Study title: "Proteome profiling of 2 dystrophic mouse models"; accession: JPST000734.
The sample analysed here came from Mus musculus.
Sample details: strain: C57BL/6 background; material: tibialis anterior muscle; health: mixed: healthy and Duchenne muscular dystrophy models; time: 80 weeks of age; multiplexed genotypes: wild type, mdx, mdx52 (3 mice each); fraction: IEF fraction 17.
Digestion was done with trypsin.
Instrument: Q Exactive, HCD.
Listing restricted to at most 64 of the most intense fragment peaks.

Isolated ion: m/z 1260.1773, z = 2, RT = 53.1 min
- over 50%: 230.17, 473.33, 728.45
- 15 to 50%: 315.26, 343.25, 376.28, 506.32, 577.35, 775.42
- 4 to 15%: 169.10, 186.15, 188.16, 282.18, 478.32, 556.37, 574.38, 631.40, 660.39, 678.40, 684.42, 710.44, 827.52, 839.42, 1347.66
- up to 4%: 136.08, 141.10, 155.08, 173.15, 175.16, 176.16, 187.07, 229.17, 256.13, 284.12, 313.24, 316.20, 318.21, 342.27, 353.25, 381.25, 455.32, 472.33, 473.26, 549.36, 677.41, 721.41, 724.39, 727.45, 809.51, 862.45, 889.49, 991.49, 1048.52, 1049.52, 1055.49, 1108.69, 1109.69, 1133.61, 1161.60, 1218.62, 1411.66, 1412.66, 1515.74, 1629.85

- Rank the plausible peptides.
  (tmt)-IYAM(ox)N(deam)SEGLGEPALVPGTPK(tmt)
Chance of being right: 99%

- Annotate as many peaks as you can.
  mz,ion
473.33,y2
230.17,tag ion
728.45,y5
343.25,b1
775.42,b5-CH4SO
506.32,b2
315.26,a1
577.35,b3
376.28,y1
710.44,y5-H2O
478.32,a2
169.10,int. PA
660.39,b4-CH4SO
839.42,b5
282.18,int. PAL
556.37,y3-H2O
574.38,y3
827.52,y6
1347.66,b11-CH4SO
631.40,y4
724.39,b4
141.10,int. PA-CO
862.45,b6-CH4SO
549.36,a3
991.49,b7-CH4SO
187.07,int. EG
155.08,int. PG
1049.52,b8-CH4SO isotope
1048.52,b8-CH4SO
1412.66,b11 isotope
1161.60,b9-CH4SO
256.13,int. PGT
1411.66,b11
809.51,y6-H2O
136.08,imm. Y
284.12,int. GEP
381.25,int. PALV
889.49,y16-H2O(2+)
1108.69,y9
1055.49,b7
1218.62,b10-CH4SO
455.32,y2-H2O

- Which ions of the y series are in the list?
  y1, y2, y3, y4, y5, y6 and y9.

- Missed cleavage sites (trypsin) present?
  No site was missed.

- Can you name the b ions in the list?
  b1, b2, b3, b4, b5, b7 and b11.